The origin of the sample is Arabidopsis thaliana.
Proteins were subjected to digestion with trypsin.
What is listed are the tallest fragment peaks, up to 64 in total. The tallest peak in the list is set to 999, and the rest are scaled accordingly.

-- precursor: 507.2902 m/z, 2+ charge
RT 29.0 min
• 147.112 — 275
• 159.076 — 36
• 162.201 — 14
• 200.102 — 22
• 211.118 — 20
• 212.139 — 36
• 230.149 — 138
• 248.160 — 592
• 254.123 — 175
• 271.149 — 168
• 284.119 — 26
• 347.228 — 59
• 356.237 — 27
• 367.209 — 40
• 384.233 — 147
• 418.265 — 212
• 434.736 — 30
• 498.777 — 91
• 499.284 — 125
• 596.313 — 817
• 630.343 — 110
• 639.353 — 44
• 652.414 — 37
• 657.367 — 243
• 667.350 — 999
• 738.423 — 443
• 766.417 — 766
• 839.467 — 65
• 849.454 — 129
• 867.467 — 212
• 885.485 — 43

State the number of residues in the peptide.
Peptide length = 9 residues.

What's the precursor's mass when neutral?
1012.566 Da, the result of (m/z minus 1.00728) times 2.

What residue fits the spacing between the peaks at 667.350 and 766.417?
The distance between the peaks is 99.067, which fits the residue mass of valine (V), 99.068.

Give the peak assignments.
147.112,y1 +K
248.160,y2 +T
347.228,y3 +V
418.265,y4 +A
630.343,y6 +PN[Deamidated]
271.149,b2 +NR
384.233,b3 +I
596.313,b5 +PN[Deamidated]
667.350,b6 +A
766.417,b7 +V
867.467,b8 +T
230.149,y2-H2O
254.123,b2-NH3
367.209,b3-NH3
849.454,b8-H2O
356.237,a3
639.353,a6
738.423,a7
839.467,a8
498.777,precursor-NH3^2

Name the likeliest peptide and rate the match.
NRIPN[Deamidated]AVTK
Posterior probability: 99%